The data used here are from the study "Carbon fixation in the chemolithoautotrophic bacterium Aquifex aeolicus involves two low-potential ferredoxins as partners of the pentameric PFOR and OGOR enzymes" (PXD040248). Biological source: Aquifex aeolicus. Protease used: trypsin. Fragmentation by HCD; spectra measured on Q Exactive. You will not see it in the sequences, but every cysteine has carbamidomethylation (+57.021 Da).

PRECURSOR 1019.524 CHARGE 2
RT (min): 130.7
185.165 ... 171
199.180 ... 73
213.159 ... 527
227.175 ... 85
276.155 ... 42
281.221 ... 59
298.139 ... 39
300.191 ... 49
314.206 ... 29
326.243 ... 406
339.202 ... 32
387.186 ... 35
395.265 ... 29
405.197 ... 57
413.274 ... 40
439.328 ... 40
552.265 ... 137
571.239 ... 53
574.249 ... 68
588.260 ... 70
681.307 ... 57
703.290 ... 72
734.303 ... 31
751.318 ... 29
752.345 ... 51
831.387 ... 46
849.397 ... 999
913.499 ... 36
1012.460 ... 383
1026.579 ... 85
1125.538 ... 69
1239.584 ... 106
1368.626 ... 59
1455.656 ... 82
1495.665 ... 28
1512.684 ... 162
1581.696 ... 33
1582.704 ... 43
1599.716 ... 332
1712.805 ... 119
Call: VLIISGSENLYPAEFEEK (99%)
Modified residues: none; Calculated monoisotopic mass: 2037.0306 Da; Explained intensity: 92%; Cleavages seen: 15 of 17; Protein: 2Fe-2S ferredoxin-5 (fdx5, P59799); Location: 47-64; Observed mass: 2037.033 Da; Residues the ladder does not order: V1-L2, E17-K18
Fragment matches: 185.17 a(2); 199.18 int(LI-28); 213.16 b(2); 227.18 int(LI); 276.16 y(2); 298.14 int(PAE); 314.21 int(IIS); 326.24 b(3); 387.19 y(3)-18; 405.20 y(3); 439.33 b(4); 552.27 y(4); 574.25 int(PAEFE); 681.31 y(5); 703.29 int(PAEFEE); 752.35 y(6); 831.39 y(7)-18; 849.40 y(7); 913.50 b(9); 1012.46 y(8); 1026.58 b(10); 1125.54 y(9); 1239.58 y(10); 1368.63 y(11); 1455.66 y(12); 1495.67 y(13)-17; 1512.68 y(13); 1581.70 y(14)-18; 1582.70 y(14)-18 13C; 1599.72 y(14); 1712.81 y(15)